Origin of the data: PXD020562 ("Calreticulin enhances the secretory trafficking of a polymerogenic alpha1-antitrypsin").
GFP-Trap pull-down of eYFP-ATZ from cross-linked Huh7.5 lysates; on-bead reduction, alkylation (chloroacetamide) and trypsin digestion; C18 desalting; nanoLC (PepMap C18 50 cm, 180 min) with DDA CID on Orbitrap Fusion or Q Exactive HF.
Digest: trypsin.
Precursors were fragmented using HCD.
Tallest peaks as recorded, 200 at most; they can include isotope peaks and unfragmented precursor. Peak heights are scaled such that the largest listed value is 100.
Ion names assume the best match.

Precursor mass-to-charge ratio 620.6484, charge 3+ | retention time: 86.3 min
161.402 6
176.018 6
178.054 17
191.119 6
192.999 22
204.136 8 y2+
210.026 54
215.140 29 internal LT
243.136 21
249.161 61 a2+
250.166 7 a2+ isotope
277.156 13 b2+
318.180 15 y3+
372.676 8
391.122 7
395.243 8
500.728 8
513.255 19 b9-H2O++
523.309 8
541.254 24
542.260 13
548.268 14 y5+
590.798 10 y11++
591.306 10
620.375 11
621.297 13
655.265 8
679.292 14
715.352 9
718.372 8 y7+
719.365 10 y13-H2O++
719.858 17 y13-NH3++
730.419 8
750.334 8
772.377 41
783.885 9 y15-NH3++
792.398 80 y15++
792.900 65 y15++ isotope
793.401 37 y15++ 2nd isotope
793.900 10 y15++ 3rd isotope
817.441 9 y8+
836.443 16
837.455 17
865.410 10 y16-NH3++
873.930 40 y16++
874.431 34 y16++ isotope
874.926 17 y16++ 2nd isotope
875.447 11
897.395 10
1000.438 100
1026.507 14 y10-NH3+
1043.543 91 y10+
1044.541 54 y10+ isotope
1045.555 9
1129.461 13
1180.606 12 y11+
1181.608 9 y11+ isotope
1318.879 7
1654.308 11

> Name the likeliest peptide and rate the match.
LYGAQFHPEVGLTENGK
Conf.: 0.99
Runners-up: none close

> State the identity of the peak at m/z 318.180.
m/z 318.180 is assigned as y3+, that is, the last 3 residues (NGK), charge 1+.

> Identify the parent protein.
GMP synthase [glutamine-hydrolyzing] (GMPS, P49915), residues 184 to 200.

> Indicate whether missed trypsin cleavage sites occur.
No site was missed.

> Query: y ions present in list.
y2, y3, y5, y7, y8, y10, y11, y15 and y16.